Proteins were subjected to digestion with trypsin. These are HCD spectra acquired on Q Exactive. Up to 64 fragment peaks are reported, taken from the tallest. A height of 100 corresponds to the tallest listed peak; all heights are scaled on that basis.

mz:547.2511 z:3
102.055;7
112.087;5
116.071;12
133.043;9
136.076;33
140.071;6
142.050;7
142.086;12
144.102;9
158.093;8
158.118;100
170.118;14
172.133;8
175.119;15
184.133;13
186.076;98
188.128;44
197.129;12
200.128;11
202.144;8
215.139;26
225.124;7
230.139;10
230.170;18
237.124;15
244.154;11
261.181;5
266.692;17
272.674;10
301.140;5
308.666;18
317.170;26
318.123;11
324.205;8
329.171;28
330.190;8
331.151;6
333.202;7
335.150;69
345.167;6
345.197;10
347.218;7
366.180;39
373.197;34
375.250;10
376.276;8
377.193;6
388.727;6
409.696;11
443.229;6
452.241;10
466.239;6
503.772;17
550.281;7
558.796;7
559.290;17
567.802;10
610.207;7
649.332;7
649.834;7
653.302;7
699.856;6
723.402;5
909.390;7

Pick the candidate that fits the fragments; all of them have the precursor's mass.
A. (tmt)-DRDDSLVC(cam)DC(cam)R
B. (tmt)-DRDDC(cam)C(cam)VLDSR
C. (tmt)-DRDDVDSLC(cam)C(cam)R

(tmt)-DRDDSLVC(cam)DC(cam)R (A). b and y ion matches: 10 for A, 5 for B and 7 for C.

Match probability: 99%
Assignments:
335.150: y2
366.180: b4^2
308.666: b3^2
230.170: cleaved tag
175.119: y1
318.123: y2-NH3
409.696: b5^2
345.197: b1
133.043: C(cam) immonium
158.093: y1-NH3
653.302: b9^2
909.390: y7
610.207: y4
466.239: b6^2
112.087: R-NH3 immonium